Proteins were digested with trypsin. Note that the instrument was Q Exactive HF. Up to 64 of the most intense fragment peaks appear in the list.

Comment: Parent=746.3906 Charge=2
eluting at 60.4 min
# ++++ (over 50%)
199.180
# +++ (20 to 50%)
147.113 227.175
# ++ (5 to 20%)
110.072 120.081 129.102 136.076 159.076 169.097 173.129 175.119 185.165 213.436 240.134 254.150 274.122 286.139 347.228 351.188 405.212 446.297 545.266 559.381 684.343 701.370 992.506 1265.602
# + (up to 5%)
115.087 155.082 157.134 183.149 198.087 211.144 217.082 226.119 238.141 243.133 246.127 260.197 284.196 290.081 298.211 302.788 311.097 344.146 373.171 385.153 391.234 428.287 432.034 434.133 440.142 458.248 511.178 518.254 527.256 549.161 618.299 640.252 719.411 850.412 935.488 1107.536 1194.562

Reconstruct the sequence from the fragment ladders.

At charge 2+, a precursor m/z of 746.3906 gives a neutral mass of 1490.767 Da.

y ladder as read from the C-terminus, with water plus a proton (19.018) as the base:
y1 147.113: +128.095 = K
y2 260.197: +113.084 = L/I
y3 347.228: +87.031 = S
y4 446.297: +99.069 = V
y5 559.381: +113.084 = L/I
y6 719.411: +160.030 = C(+57.02)
y8 935.488: +216.077 = perhaps D + T, or E + S (order unknown)
y9 992.506: +57.018 = G
y10 1107.536: +115.030 = D
y11 1194.562: +87.026 = S
y12 1265.602: +71.040 = A
Intact peptide (MH+) less the final y ion: 226.17 = a gap consistent with L/I + L/I

Stepping through the b ions from the N-terminus, beginning from a proton (1.007):
b2 227.175: +226.168 = a gap consistent with L/I + L/I
b3 298.211: +71.036 = A

Together the steps give [226.168]ASDG[216.077]C(+57.02)LVSLK, with each open stretch written as its mass. Any L could be I.

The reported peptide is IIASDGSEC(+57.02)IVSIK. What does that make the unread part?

226.168 Da is II, whose residues add up to 226.168.
216.077 Da is SE, whose residues add up to 216.075.
Total: 1490.765 Da calculated, 1490.767 Da from the precursor.

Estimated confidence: 99%
Explained peaks: 129.102 y1-H2O | 147.113 y1 | 159.076 internal-AS | 199.180 a2 | 217.082 internal-SE | 227.175 b2 | 246.127 internal-C(+57.02)I-CO | 260.197 y2 | 274.122 internal-C(+57.02)I | 290.081 internal-EC(+57.02) | 298.211 b3 | 347.228 y3 | 428.287 y4-H2O | 434.133 internal-GSEC(+57.02) | 446.297 y4 | 545.266 y10-H2O^2 | 559.381 y5 | 719.411 y6 | 935.488 y8 | 992.506 y9 | 1107.536 y10 | 1194.562 y11 | 1265.602 y12